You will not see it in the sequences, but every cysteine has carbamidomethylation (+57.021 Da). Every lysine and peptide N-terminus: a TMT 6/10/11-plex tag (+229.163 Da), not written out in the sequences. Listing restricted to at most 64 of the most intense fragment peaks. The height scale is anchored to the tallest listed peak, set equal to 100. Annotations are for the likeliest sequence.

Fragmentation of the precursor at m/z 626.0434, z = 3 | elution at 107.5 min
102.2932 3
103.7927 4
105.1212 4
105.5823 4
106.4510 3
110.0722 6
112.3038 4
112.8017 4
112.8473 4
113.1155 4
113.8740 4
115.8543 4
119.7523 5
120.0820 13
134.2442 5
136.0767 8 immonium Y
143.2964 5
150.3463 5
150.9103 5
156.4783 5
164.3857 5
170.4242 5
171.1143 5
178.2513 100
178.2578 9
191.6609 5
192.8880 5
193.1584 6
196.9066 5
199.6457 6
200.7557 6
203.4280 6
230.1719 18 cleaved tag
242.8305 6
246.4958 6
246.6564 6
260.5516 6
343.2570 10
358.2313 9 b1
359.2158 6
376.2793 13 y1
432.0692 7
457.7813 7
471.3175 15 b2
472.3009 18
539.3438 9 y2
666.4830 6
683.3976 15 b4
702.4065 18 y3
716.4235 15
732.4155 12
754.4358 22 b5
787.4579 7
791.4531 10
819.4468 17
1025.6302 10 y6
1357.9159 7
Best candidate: QLPDAPPLLYYK (0.99)
PTMs: only the fixed ones | Chemical formula: C85[13C]8H144N16[15N]2O22 | Calculated mass: 1875.0912 Da | Precursor error: +9.2 ppm | Matched intensity: 26% | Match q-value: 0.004 | Protein match: DNA protecting protein DprA (Dhaf_3718, B8FRH4) | Organism: Desulfitobacterium hafniense | Neutral mass: 1875.108 Da

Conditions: Source organism: Desulfitobacterium hafniense DCB-2. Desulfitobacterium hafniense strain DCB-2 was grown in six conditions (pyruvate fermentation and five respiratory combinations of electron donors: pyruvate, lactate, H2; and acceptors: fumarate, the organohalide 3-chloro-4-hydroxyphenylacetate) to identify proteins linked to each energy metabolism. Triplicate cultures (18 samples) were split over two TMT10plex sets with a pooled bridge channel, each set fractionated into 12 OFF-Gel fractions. Sample conditions: strain: DCB-2; material: cells; extract: OFF-Gel peptide fraction; fraction: 04. Protein cleavage by trypsin. Mass spectrometer Orbitrap Fusion Lumos, fragmentation HCD.